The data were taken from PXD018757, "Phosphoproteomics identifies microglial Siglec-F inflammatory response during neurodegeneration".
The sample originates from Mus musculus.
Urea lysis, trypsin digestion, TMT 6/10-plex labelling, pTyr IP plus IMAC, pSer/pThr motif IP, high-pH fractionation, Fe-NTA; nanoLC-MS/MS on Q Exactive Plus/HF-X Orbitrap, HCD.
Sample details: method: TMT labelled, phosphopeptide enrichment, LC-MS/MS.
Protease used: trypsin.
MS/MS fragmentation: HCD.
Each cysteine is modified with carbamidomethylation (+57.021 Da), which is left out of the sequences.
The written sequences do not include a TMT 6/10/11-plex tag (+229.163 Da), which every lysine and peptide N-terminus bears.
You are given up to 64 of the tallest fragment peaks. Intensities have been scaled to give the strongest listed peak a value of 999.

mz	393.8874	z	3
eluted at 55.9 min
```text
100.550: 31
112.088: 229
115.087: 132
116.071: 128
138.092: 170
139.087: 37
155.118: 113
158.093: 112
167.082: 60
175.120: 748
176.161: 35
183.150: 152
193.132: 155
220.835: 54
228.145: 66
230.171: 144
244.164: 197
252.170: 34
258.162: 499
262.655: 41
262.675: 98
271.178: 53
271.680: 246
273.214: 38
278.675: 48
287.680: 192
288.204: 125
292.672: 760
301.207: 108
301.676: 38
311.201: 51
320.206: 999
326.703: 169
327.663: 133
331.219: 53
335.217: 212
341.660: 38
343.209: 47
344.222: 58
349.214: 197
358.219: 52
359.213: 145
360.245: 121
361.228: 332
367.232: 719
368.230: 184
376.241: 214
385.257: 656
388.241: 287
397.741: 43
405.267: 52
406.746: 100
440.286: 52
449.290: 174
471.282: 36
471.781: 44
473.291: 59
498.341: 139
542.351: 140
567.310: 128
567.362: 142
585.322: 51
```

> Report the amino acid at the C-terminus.
R = arginine.

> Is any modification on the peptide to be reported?
Yes: phosphorylation on S3.

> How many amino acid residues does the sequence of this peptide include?
7 residues in total.

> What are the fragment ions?
175.12: y1 +R | 288.20: y2 +L | 385.26: y3 +P | 193.13: y3(2+) | 498.34: y4 +I | 359.21: b1 +E | 258.16: b2(2+) +R | 341.66: b3(2+) +S[+79.9663] | 158.09: y1-NH3 | 271.18: y2-NH3 | 368.23: y3-NH3 | 567.36: y5-H3PO4 | 292.67: b3-H3PO4(2+) | 349.21: b4-H3PO4(2+) | 397.74: b5-H3PO4(2+) | 331.22: a1 | 361.23: precursor-H3PO4(3+) | 112.09: immonium R-NH3 | 230.17: intact tag

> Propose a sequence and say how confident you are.
ERS[+79.9663]IPLR
ID confidence: confident
Lower-ranked matches: n/a

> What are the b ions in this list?
b1, b2 and b3.

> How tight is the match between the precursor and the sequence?
A theoretical m/z of 393.8865 puts the error at +2.4 ppm.

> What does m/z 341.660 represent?
That's b3(2+) at m/z 341.660, in other words the first 3 residues (ERS), charge 2+.

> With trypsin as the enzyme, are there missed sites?
missed=1; after R2.